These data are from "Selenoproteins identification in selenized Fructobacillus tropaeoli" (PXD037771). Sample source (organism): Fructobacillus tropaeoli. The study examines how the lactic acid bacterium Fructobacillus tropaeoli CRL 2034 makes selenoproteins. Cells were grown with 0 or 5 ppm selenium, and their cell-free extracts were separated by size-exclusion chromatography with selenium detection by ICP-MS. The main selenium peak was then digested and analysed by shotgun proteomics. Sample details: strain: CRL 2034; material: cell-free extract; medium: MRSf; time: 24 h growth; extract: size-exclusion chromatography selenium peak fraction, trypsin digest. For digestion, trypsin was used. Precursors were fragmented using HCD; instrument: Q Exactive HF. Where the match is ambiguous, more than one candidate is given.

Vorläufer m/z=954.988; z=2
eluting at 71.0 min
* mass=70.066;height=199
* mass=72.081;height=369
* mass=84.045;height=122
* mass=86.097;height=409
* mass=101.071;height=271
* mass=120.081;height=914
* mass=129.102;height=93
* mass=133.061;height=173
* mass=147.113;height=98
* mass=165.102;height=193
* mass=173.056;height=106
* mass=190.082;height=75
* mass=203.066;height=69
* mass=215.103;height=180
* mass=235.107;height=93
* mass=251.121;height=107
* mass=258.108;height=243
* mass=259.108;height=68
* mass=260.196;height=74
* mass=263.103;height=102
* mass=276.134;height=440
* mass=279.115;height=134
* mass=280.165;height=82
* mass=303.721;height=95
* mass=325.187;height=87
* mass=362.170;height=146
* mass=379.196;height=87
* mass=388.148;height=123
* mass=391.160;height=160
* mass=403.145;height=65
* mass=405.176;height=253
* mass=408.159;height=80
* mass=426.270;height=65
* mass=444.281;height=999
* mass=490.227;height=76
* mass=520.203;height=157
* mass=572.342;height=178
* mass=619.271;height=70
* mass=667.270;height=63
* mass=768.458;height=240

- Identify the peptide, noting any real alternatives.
  VDFQEFMIMPVGAPSIK, 99%

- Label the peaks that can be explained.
  y4 = 444.28; immonium F = 120.08; internal-FQ = 276.13; immonium L/I = 86.10; immonium V = 72.08; immonium Q = 101.07; internal-FQE = 405.18; internal-QE = 258.11; y8 = 768.46; immonium P = 70.07; b2 = 215.10; y6 = 572.34; internal-DFQ = 391.16; internal-DFQE = 520.20; b3 = 362.17; internal-FM = 279.12; immonium E-H2O = 84.05; internal-FM-CO = 251.12; internal-DF = 263.10; y1 = 147.11; internal-DF-CO = 235.11; y1-H2O = 129.10; internal-PVGA = 325.19; internal-EFM = 408.16; b4 = 490.23; y2 = 260.20; b5 = 619.27; y4-H2O = 426.27

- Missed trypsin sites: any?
  No, none.

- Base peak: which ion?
  m/z 444.281 is due to y4, that is, the last 4 residues (PSIK), charge 1+.

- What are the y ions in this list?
  y1, y2, y4, y6 and y8.

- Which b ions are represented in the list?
  b2, b3, b4 and b5.